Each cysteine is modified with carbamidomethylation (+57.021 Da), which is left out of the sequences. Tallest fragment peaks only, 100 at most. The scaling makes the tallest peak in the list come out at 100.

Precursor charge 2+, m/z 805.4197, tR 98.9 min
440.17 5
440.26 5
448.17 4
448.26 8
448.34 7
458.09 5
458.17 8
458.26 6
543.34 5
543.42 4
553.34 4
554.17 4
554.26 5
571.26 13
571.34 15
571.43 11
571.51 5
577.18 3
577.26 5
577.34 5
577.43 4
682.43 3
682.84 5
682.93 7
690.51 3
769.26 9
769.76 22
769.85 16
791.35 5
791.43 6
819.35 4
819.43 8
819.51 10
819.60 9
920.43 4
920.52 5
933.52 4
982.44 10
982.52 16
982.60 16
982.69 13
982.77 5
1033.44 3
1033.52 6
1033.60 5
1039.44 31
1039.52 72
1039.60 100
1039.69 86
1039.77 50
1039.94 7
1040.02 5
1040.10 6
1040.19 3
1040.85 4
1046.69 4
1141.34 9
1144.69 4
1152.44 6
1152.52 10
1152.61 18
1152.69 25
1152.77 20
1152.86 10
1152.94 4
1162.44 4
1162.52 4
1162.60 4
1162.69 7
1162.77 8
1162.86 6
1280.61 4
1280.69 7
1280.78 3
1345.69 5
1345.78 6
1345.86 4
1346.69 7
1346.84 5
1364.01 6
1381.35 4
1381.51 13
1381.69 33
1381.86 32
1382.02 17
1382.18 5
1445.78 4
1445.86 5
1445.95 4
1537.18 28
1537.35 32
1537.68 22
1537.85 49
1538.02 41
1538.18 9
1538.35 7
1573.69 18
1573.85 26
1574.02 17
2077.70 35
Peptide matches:
1. DITQIGYELQ[Deamidated]STIK	highly likely, 90%
Modified residues: deamidation on Q10 | Precursor mass error: +0.1 ppm | Explained intensity: 22% | Backbone bonds with an ion: 9 of 13 | Protein: Uncharacterized protein (TS59_0848, A0AAE2EIS1) | Protein positions: 92-105 | Order taken from the database: D1-I2, S11-K14
Marked peaks: 440.26 = b4-H2O, 448.26 = y4, 458.17 = b4, 543.34 = a5, 553.34 = b5-H2O, 554.26 = b5-NH3, 571.34 = b5, 577.34 = y5, 690.51 = y6, 791.43 = b7, 819.51 = y7, 920.52 = b8, 982.60 = y8, 1033.52 = b9, 1039.60 = y9, 1144.69 = b10-H2O, 1152.69 = y10, 1162.77 = b10, 1280.69 = y11, 1381.69 = y12, 1445.86 = b13-H2O

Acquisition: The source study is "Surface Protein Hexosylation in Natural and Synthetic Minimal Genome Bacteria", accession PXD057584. The study's record names Mycoplasmoides genitalium G37 and Mycoplasma mycoides subsp. capri str. GM12. Sample details: strain: JCVI-Syn3A; material: membrane-enriched cell fraction; genotype: synthetic minimal genome; medium: SP4 medium with 3 mg/mL maltose; time: stationary phase; extract: trypsin/Lys-C digest, C18 cleanup. Proteolytic enzyme: trypsin. Instrument = LTQ Orbitrap Velos Pro. Fragment masses are of low resolution, good to about 0.5 m/z.